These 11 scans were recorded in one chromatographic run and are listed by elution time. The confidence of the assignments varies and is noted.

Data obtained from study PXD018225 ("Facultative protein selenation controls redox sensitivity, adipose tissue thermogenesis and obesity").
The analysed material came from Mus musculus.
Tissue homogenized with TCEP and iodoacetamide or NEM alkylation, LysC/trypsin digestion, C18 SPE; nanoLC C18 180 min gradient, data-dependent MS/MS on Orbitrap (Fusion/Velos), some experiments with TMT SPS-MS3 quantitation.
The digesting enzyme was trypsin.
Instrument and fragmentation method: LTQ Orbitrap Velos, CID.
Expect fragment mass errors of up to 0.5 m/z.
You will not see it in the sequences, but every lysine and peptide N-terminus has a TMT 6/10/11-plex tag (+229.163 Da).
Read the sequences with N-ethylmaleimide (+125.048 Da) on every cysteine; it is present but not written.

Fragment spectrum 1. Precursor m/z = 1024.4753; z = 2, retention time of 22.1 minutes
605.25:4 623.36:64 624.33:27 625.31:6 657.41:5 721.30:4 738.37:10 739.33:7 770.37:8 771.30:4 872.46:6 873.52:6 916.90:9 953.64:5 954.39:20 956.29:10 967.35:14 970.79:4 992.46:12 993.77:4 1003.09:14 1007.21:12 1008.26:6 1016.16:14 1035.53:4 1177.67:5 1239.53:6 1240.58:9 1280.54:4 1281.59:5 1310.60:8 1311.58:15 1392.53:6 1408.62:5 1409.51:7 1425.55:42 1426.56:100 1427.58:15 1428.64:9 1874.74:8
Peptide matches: {"GNAGQTNYGFAN[+0.9840]STMER": "fairly confident"}
Mods: deamidation on N12 | Molecular formula: C82[13C]4H131N24[15N]O31S | Precursor error: +4.5 ppm | Species: Mus musculus | Order not fixed by the main ion series: G1-Q5, T6-N7, S13-R17
Fragment annotation:
605.25	y5-H2O
623.36	y5
624.33	y5 isotope
657.41	b5
721.30	y6-NH3
738.37	y6
872.46	b7
956.29	y8
1035.53	b8
1239.53	b10
1310.60	b11
1408.62	b12-NH3
1425.55	b12

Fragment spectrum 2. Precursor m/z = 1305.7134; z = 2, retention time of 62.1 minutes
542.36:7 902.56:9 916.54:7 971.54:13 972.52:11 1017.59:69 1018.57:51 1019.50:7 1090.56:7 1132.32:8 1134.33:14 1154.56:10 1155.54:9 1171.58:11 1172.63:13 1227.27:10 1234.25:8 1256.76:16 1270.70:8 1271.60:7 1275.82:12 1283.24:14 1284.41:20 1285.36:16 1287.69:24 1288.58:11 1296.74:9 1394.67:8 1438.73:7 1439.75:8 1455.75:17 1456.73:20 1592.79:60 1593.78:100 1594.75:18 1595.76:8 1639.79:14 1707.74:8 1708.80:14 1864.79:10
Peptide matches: {"LAQGFGVDHGQVAEQSAGVLQLR at M+1": "fairly confident"}
Mods: only the fixed ones | Molecular formula: C111[13C]4H186N33[15N]O35 | Species: Mus musculus | Order not fixed by the main ion series: A2-Q3, G4-V7, G10-Q11, A13-E14, Q15-R23
Fragment annotation:
542.36	b3
902.56	b7
971.54	y9
1017.59	b8
1018.57	b8 isotope
1134.33	y22^2+
1154.56	b9
1155.54	b9 isotope
1171.58	y11
1270.70	y12
1271.60	y12 isotope
1455.75	y14
1592.79	y15
1707.74	y16

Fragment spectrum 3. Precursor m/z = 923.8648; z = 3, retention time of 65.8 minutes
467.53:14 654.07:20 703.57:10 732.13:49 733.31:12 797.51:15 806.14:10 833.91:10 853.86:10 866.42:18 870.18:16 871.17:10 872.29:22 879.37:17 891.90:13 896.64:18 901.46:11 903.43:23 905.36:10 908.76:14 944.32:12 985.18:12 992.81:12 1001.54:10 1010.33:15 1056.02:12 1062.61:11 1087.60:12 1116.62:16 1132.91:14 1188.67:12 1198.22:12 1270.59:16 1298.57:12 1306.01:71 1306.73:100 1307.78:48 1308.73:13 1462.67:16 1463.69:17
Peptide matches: {"YKSYSPYDMLESIKK at M+1": "confident"}
Mods: only the fixed ones | Molecular formula: C117[13C]16H210N22[15N]4O34S | Species: Mus musculus | Order not fixed by the main ion series: Y1-K2, S3-S5, P6-D8, S12-K15
Fragment annotation:
467.53	y4^2+
654.07	y7^2+
732.13	b8^2+
797.51	b9^2+
853.86	b10^2+
1010.33	y13^2+
1062.61	y5
1087.60	b5
1306.73	y7
1307.78	y7 isotope
1462.67	b8
1463.69	b8 isotope

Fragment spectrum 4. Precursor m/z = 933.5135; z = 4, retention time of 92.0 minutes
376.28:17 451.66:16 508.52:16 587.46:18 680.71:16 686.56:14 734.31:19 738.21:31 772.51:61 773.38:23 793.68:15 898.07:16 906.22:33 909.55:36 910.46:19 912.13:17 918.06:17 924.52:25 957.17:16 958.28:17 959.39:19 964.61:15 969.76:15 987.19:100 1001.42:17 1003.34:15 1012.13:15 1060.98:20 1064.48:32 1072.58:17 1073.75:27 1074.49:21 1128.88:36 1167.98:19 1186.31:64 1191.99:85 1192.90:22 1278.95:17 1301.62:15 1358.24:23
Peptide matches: {"FKPAIGTWDCDTCLVQNKPEAVK at M+1": "confident"}
Mods: only the fixed ones | Molecular formula: C158[13C]16H273N35[15N]4O46S2 | Species: Mus musculus | Order not fixed by the main ion series: F1-K2, P3-A4, C10-D11, T12-C13, L14-V15, Q16-N17, P19-V22
Fragment annotation:
376.28	y1
451.66	b4^2+
508.52	b5^2+
587.46	b7^2+
680.71	b8^2+
686.56	y8^2+
734.31	b2
738.21	b9^2+
772.51	y5
773.38	y5 isotope
906.22	y11^2+ or y18^3+
909.55	b11^2+
957.17	y12^2+
987.19	b18^3+
1072.58	b6
1074.49	b13^2+
1128.88	y14^2+
1186.31	y15^2+
1278.95	y16^2+
1301.62	b17^2+
1358.24	y18^2+

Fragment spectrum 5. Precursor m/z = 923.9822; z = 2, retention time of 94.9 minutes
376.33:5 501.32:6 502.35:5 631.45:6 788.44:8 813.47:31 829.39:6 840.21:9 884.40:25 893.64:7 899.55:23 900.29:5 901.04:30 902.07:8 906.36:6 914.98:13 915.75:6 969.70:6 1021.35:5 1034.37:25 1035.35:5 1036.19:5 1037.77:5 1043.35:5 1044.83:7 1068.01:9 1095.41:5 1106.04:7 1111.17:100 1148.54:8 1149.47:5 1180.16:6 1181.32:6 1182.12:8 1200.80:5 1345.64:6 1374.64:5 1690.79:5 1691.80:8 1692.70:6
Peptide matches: {"SLNS[+27.9949]EMDNILANLR": "doubtful", "S[+27.9949]LNSEMDNILANLR": "doubtful"}
Fragment annotation, assuming the first:
631.45	a4
788.44	b5
813.47	y7
914.98	parent-H2O^2+
1034.37	b7
1035.35	b7 isotope
1148.54	b8
1149.47	b8 isotope
1374.64	b10

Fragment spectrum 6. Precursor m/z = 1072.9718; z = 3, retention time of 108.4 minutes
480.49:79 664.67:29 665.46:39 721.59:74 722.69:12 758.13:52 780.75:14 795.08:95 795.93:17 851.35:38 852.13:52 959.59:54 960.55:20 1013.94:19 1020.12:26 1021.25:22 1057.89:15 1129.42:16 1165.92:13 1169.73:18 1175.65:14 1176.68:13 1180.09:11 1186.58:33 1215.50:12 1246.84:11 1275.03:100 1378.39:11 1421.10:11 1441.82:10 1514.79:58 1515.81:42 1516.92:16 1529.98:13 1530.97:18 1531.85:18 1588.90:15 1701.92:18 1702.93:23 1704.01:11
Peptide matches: {"AKAEGLWNLFLPLETDPEKK at M+1": "fairly confident"}
Mods: only the fixed ones | Molecular formula: C139[13C]16H247N29[15N]4O39 | Order not fixed by the main ion series: A1-E4, G5-N8, P12-E14, T15-D16, P17-K19
Fragment annotation:
480.49	y4^2+
664.67	b8^2+
721.59	b9^2+
758.13	y9^2+
795.08	b10^2+
851.35	b11^2+
959.59	y4
960.55	y4 isotope
1129.42	b16^2+
1175.65	y6
1176.68	y6 isotope
1180.09	y16^2+
1421.10	b19^2+
1441.82	b9
1514.79	y9
1515.81	y9 isotope
1588.90	b10
1701.92	b11
1702.93	b11 isotope

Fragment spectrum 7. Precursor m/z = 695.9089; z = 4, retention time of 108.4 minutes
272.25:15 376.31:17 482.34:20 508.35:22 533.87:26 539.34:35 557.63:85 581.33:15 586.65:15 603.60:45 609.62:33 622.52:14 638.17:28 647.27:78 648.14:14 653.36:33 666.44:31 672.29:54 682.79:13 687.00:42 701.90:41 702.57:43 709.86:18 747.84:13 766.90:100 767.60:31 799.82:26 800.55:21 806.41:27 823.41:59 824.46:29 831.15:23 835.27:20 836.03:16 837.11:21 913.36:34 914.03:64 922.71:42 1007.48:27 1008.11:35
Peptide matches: {"RSEILLGYLGAPVASSIGLNGPLPR at M+1": "confident"}
Mods: only the fixed ones | Molecular formula: C123[13C]4H212N33[15N]O35 | Order not fixed by the main ion series: R1-Y8, P12-V13, A14-S16, P22-L23, P24-R25
Fragment annotation:
272.25	y2
482.34	y4
539.34	y5
581.33	b8^2+
638.17	b9^2+
653.36	y6
666.44	b10^2+
701.90	b11^2+
799.82	b13^2+
806.41	y8-NH3
823.41	y8
824.46	y8 isotope
922.71	b16^2+
1007.48	b18^2+

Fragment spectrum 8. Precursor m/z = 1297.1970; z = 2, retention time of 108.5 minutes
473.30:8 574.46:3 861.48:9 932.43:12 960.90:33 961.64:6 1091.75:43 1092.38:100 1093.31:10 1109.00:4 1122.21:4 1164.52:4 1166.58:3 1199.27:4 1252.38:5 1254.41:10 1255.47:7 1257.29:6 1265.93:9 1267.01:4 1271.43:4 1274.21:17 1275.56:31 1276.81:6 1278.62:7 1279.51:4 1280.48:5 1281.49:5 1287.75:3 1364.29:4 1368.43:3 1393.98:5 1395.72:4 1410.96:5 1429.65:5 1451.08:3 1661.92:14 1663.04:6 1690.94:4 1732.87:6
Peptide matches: {"FPEEEAPSTVLSQS[+27.9949]LFTPK": "doubtful", "FPEEEAPSTVLS[+27.9949]QSLFTPK": "doubtful"}
Fragment annotation, assuming the first:
473.30	y2
574.46	y3
861.48	b5
932.43	b6
1109.00	y18^2+
1164.52	y8
1429.65	b11
1661.92	y13
1663.04	y13 isotope
1732.87	y14

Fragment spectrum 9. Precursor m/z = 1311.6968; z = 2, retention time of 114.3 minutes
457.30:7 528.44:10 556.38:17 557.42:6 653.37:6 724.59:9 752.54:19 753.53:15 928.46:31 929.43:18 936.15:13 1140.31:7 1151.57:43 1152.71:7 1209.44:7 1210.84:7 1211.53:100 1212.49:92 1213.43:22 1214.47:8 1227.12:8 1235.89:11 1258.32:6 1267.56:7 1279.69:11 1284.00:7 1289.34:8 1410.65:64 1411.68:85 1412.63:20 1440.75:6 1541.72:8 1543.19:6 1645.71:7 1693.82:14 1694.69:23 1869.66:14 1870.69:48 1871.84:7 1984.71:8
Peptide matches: {"INVPVPQFGGGDPADIIHDFQR at M+1": "fairly confident"}
Mods: only the fixed ones | Molecular formula: C116[13C]4H182N31[15N]O34 | Species: Mus musculus | Order not fixed by the main ion series: P6-G9, G10-D12, P13-D15, I16-R22
Fragment annotation:
457.30	b2
528.44	a3
556.38	b3
557.42	b3 isotope
653.37	b4
724.59	a5
752.54	b5
928.46	y7
929.43	y7 isotope
1140.31	y21^2+
1210.84	a10
1211.53	y10
1212.49	y10 isotope
1267.56	a11
1410.65	b12
1440.75	y13
1693.82	b15
1869.66	y17

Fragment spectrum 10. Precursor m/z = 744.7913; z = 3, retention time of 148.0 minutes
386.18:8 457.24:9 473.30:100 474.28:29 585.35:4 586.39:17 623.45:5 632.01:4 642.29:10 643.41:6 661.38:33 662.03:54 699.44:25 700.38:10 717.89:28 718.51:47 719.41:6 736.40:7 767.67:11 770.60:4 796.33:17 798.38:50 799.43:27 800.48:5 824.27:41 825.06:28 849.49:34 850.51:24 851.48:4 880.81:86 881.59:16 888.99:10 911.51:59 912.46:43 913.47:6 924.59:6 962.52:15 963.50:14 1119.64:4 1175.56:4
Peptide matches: {"MMM[+15.9949]VLPLLIFVLLPK": "doubtful", "M[+15.9949]MMVLPLLIFVLLPK": "doubtful", "MM[+15.9949]MVLPLLIFVLLPK": "doubtful"}
Fragment annotation, assuming the first:
473.30	y2
474.28	y2 isotope
586.39	y3
699.44	y4
700.38	y4 isotope
717.89	b10^2+
767.67	b11^2+
798.38	y5
799.43	y5 isotope
824.27	b12^2+
880.81	b13^2+

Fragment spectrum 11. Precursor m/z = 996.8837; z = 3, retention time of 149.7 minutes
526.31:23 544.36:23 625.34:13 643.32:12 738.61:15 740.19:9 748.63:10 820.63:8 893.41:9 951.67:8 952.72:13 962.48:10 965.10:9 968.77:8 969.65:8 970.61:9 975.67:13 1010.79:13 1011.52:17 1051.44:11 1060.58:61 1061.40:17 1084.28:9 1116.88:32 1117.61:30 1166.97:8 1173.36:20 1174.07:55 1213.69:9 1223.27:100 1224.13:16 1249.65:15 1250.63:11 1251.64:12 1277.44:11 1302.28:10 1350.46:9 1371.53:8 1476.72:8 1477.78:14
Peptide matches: {"SNYLLN[+0.9840]TTIAGVEEADVVLLVGTNPR": "doubtful", "SNYLLNTTIAGVEEADVVLLVGTNPR at M+1": "doubtful", "SN[+0.9840]YLLNTTIAGVEEADVVLLVGTNPR": "doubtful"}
Fragment annotation, assuming the first:
526.31	y5-H2O
544.36	y5
625.34	y6-H2O
643.32	y6
820.63	b5
951.67	y9-NH3
952.72	b16-H2O^2+
968.77	y9 or y19-NH3^2+
1051.44	b18-H2O^2+
1060.58	b18^2+
1116.88	b19^2+
1174.07	b20^2+
1223.27	b21^2+
1251.64	b22^2+
1302.28	b23^2+
1350.46	b24-H2O^2+
1477.78	b12